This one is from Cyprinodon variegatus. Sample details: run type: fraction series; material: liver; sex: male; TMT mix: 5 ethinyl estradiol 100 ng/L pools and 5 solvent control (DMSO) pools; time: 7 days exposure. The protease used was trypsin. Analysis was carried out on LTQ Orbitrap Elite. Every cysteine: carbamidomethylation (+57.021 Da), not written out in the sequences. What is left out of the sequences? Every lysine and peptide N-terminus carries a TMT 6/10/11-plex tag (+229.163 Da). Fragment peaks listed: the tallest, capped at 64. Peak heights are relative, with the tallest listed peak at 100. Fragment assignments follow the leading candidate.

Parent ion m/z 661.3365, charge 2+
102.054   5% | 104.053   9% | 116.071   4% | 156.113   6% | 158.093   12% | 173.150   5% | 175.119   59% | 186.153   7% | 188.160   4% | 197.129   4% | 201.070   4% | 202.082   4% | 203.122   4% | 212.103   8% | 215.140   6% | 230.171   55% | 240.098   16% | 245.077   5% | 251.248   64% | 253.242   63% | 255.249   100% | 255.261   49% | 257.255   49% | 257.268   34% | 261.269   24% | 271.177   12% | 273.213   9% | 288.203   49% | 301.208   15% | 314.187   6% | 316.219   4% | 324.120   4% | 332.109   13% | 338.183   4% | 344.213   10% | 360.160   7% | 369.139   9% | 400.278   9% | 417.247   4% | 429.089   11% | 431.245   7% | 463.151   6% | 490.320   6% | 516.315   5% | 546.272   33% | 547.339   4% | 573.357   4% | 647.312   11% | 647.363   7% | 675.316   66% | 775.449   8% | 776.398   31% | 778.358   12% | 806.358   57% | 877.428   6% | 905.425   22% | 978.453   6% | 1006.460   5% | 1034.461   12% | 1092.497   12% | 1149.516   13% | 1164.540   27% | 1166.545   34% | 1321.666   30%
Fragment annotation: 102.054 imm(E); 104.053 imm(M); 158.093 y1-NH3; 175.119 y1; 230.171 cleaved tag; 271.177 y2-NH3; 288.203 y2; 316.219 a1; 332.109 int SDE; 344.213 b1; 360.160 int EMV; 417.247 y3; 431.245 b2; 463.151 int SDEM; 516.315 y4; 546.272 b3; 675.316 b4; 776.398 y6; 778.358 a5; 806.358 b5; 877.428 a6; 905.425 b6; 978.453 y8; 1034.461 b7; 1321.666 precursor
Proposed sequence: NSDEMVELR
Chance of being right: 99%
Also possible: -
Mods: only the fixed ones
Calculated monoisotopic mass: 1320.6547 Da
Mass error: +2.9 ppm
Explained intensity: 45%
From protein: Uncharacterized protein (A0A3Q2EIE5)
Position in protein: 38-46
Precursor neutral mass: 1320.658 Da
Order taken from the database: none